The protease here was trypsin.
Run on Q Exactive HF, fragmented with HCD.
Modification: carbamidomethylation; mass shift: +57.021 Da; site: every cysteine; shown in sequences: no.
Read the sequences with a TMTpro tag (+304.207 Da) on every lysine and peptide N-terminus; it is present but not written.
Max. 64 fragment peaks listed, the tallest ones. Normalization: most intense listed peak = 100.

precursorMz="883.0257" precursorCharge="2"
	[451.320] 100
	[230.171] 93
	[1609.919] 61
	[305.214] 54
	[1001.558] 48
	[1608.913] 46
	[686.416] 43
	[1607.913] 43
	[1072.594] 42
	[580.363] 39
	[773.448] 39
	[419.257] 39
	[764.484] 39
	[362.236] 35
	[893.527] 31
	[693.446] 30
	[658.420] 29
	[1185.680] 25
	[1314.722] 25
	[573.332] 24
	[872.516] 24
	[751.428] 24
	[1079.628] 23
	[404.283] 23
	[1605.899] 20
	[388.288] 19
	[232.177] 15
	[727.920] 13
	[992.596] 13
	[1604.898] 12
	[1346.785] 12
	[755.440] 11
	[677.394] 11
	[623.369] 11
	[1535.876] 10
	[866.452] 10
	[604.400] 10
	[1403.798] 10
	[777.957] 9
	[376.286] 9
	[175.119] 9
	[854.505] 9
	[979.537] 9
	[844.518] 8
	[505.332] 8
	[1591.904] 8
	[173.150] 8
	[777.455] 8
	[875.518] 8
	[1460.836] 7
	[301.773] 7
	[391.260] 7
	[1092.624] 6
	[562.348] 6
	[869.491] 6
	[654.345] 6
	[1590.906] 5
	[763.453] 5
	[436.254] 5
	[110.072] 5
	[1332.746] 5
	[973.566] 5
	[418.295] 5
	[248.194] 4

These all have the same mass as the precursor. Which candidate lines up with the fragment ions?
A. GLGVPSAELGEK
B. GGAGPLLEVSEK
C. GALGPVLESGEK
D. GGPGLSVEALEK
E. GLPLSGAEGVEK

Answer D: GGPGLSVEALEK. Matched ions (b and y): 6 for A, 8 for B, 7 for C, 19 for D and 6 for E.

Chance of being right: 99%
Identified fragments: 305.214 intact tag | 362.236 b1 | 391.260 a2 | 419.257 b2 | 451.320 y1 | 562.348 y2-H2O | 573.332 b4 | 580.363 y2 | 658.420 a5 | 686.416 b5 | 693.446 y3 | 755.440 b6-H2O | 764.484 y4 | 773.448 b6 | 844.518 a7 | 854.505 b7-H2O | 872.516 b7 | 875.518 y5-H2O | 893.527 y5 | 973.566 a8 | 992.596 y6 | 1001.558 b8 | 1072.594 b9 | 1079.628 y7 | 1185.680 b10 | 1314.722 b11 | 1346.785 y10 | 1403.798 y11